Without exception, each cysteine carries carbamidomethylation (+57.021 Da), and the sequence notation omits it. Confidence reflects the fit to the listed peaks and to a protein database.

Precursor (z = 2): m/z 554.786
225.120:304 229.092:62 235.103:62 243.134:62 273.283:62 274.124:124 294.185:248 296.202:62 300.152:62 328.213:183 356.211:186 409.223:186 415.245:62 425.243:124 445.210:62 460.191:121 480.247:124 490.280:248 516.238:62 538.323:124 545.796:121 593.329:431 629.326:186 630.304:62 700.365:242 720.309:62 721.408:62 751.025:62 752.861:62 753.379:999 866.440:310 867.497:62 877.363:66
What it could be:
1. (ac)-SLLCLADFK: almost certain
Mods: acetylation on the N-terminus; Molecular formula: C50H81N11O15S; Share of listed intensity explained: 41%; Backbone bonds with an ion: 6 of 8; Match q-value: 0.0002; Observed mass: 1107.557 Da; Stretches of unproven order: S1-L2, F8-K9
Peak annotations: 225.120: b2-H2O | 243.134: b2 | 294.185: y2 | 300.152: int. LAD | 356.211: b3 | 480.247: y4 | 593.329: y5 | 629.326: b5 | 700.365: b6 | 866.440: y7

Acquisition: Digestion: trypsin.